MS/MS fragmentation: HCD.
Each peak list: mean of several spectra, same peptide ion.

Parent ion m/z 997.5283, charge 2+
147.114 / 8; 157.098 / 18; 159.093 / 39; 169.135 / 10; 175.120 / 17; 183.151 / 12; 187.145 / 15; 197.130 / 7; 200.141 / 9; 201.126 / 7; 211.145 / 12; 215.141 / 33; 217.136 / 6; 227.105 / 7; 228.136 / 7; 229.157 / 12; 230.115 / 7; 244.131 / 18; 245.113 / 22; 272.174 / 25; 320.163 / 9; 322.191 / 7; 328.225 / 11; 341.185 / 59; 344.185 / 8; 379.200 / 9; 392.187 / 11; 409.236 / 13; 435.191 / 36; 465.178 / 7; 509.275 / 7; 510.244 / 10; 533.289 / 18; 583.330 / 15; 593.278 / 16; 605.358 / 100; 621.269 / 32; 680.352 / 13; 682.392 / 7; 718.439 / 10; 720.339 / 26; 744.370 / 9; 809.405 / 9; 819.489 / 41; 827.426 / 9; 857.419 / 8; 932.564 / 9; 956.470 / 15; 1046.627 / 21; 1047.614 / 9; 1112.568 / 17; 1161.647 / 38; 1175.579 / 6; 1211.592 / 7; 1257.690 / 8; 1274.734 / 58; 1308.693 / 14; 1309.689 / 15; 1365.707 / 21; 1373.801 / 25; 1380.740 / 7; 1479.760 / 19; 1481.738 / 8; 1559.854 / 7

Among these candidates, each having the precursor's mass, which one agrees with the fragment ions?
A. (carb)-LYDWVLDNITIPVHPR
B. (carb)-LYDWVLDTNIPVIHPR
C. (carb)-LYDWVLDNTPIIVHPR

Answer: A

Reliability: 99%
Ions assigned: y1 at 175.12; y2 at 272.17; y3 at 409.24; y5 at 605.36; y6 at 718.44; y7 at 819.49; y8 at 932.56; y9 at 1046.63; y10 at 1161.65; y11 at 1274.73; y12 at 1373.80; b1 at 157.10; b2 at 320.16; b3 at 435.19; b4 at 621.27; b5 at 720.34; b9 at 1175.58; y11-NH3 at 1257.69; a4 at 593.28; internal-PV-CO at 169.14; internal-IP-CO at 183.15; internal-IT-CO at 187.15; internal-PV at 197.13; internal-NI-CO at 200.14; internal-IP at 211.15; internal-IT at 215.14; internal-NI at 228.14; internal-ITI at 328.23; internal-YDW at 465.18; Imm-W at 159.09; y9 iso1 at 1047.61